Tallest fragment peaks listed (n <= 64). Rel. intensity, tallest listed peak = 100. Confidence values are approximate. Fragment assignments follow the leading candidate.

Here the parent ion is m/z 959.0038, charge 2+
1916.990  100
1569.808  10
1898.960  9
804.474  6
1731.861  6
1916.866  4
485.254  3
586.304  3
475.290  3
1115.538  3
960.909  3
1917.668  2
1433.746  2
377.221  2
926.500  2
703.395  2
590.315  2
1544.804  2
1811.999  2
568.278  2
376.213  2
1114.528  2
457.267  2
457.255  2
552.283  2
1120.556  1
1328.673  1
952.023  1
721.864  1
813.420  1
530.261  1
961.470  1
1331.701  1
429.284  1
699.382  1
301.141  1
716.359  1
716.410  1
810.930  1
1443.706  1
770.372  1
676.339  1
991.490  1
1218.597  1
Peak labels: y(3) = 376.21 | a(4) = 457.26 | y(4) = 475.29 | b(4) = 485.25 | b(5)-H2O = 568.28 | b(5) = 586.30 | y(5) = 590.32 | b(6) = 699.38 | y(6) = 703.40 | b(12)++ = 721.86 | b(7) = 813.42 | b(8) = 926.50 | y(8) = 991.49 | y(10) = 1218.60 | y(11) = 1331.70 | y(13) = 1569.81 | prec = 1916.99
Top candidate: AIYHTLNLC[+71.0371]NIDVTQK [0.99]
Modified residues: propionamide on C9
Molecular formula: C84H137N23O26S
Share of listed intensity explained: 69%
Bond coverage: 10 of 15
Precursor neutral mass: 1915.993 Da
Stretches of unproven order: A1-Y3, C9-N10, T14-K16

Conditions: In terms of species, the sample is from Homo sapiens. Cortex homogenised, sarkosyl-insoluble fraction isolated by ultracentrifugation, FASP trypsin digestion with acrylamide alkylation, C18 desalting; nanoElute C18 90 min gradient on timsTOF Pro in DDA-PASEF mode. The sample: material: cerebral cortex; clinical group: Alzheimer disease; extract: sarkosyl-insoluble fraction. The protease here was trypsin. The instrument in this experiment was timsTOF Pro.